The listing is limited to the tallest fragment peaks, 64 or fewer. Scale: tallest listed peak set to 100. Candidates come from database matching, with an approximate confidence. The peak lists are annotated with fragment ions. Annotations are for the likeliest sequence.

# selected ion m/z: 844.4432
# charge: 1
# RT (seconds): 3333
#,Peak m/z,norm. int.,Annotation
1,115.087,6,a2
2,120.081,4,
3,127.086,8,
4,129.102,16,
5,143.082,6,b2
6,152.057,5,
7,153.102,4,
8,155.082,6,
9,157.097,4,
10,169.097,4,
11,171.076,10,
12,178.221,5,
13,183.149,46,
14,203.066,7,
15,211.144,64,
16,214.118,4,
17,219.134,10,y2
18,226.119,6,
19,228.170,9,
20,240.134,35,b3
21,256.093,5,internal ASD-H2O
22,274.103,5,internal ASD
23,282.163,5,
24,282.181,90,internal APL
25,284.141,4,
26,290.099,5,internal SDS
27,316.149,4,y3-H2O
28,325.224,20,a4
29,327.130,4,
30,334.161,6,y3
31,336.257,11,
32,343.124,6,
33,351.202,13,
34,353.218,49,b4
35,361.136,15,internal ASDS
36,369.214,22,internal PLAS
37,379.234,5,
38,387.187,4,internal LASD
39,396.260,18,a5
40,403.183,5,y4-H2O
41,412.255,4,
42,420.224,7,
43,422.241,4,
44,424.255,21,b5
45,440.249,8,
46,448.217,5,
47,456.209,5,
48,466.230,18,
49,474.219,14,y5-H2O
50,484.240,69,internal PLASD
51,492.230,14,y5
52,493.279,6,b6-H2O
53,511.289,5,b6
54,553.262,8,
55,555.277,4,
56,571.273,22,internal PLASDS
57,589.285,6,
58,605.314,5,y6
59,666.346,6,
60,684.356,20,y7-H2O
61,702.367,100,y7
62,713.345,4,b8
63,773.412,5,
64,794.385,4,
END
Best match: AAPLASDSL, probability 99%
Modified residues: none; Elemental formula: C36H61N9O14; Calculated monoisotopic mass: 843.4338 Da; Precursor error: +2.5 ppm; Bonds covered: 7 of 8; Source protein: Protocadherin-16 (DCHS1, Q96JQ0); Measured neutral mass: 843.436 Da

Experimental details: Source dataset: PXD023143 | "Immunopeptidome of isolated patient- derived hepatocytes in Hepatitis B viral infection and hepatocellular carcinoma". The analysed material came from Homo sapiens. The sample: extract: HLA-I bound peptides (immunoprecipitation). Protease: none. Acquired on Orbitrap Fusion Lumos with HCD.